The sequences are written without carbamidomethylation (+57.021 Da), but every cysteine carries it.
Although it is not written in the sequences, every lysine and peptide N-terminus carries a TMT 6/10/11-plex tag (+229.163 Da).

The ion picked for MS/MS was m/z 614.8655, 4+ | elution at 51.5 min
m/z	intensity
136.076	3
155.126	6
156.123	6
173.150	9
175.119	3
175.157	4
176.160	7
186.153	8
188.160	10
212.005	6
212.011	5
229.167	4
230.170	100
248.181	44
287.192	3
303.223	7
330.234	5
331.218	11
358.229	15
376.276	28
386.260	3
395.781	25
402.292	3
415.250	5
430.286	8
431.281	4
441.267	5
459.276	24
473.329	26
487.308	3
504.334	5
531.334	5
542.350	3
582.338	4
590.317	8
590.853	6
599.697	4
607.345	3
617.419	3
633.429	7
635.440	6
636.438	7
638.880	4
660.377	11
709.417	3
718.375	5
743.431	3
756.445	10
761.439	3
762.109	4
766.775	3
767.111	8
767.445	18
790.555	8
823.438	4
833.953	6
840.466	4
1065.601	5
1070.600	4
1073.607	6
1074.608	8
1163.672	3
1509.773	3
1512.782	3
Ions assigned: immonium Y at 136.076 | whole tag at 230.170 | a_1 at 303.223 | b_1 at 331.218 | y_1 at 376.276 | y_3²⁺ at 395.781 | a_2 at 402.292 | b_2 at 430.286 | b_3 at 531.334 | y_6²⁺ at 582.338 | b_6²⁺ at 590.853 | y_9³⁺ at 599.697 | y_7²⁺ at 638.880 | b_4 at 660.377 | y_12³⁺ at 709.417 | y_3 at 790.555 | b_5 at 823.438 | b_10²⁺ at 833.953 | y_6 at 1163.672
Top hit: TVTEYKIEEDGKK
Reliability: high
Elemental formula: C99[13C]16H190N20[15N]4O33 | Share of listed intensity explained: 42% | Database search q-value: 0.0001 | Protein: Eukaryotic translation initiation factor 3 subunit G (Eif3g, Q9Z1D1) | Location: 66-78 | Taxon: Mus musculus | Precursor neutral mass: 2455.433 Da | Order not fixed by the main ion series: E8-D10, G11-K12

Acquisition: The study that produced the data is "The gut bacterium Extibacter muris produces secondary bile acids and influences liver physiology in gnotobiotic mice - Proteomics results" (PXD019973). Sample organism: Mus musculus. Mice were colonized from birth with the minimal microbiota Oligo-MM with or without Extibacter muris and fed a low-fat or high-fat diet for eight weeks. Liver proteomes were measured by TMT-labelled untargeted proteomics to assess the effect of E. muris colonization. Recorded for this sample: material: liver. Proteins were proteolysed with trypsin. The instrument was Q Exactive HF.